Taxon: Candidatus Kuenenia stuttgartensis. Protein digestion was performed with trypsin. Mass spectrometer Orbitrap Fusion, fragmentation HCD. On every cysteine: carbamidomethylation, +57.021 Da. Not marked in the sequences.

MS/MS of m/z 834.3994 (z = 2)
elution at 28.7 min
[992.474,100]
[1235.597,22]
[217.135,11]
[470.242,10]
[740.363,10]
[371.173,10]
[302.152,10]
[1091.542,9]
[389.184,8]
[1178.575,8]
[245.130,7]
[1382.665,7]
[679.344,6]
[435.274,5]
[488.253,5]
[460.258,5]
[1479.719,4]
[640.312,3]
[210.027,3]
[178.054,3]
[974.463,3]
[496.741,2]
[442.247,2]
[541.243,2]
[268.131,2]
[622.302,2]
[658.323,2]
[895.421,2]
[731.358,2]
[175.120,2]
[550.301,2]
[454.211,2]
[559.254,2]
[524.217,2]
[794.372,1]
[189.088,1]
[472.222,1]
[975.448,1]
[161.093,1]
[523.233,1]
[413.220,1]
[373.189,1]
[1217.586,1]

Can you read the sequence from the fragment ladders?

Precursor neutral mass is 1666.784 Da (m/z 834.3994, charge state 2+).

y ions read from the C-terminal end; the starting point is water plus a proton (19.018):
y1 175.120: +156.102 = R
y3 435.274: +260.154 = tentatively F + L/I, order unknown
y4 550.301: +115.027 = D
y5 679.344: +129.043 = E
y6 794.372: +115.028 = D
y7 895.421: +101.049 = T
y8 992.474: +97.053 = P
y9 1091.542: +99.068 = V
y10 1178.575: +87.033 = S
y11 1235.597: +57.022 = G
y12 1382.665: +147.068 = F
y13 1479.719: +97.054 = P
Interval from the last y ion to the full peptide (MH+): 188.07 = tentatively G + M, or S + T, order unknown

Together the steps give (188.07 Da)PFGSVPTDED(260.154 Da)R, with each open stretch written as its mass.

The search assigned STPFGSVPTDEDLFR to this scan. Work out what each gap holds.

- ST: calculated 188.080, observed 188.07
- LF: calculated 260.152, observed 260.154
Whole peptide: calculated 1666.784 Da, measured 1666.784.

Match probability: 99%
Interpreted peaks: 175.120 = y1 | 435.274 = y3 | 550.301 = y4 | 679.344 = y5 | 794.372 = y6 | 895.421 = y7 | 992.474 = y8 | 496.741 = y8^2+ | 1091.542 = y9 | 1178.575 = y10 | 1235.597 = y11 | 1382.665 = y12 | 1479.719 = y13 | 740.363 = y13^2+ | 189.088 = b2 | 974.463 = y8-18 | 975.448 = y8-17 | 1217.586 = y11-18 | 731.358 = y13-18^2+ | 268.131 = b3-18 | 472.222 = b5-18 | 559.254 = b6-18 | 658.323 = b7-18 | 161.093 = a2 | 217.135 = PF-28 internal | 245.130 = PF internal | 302.152 = PFG internal | 389.184 = PFGS internal | 488.253 = PFGSV internal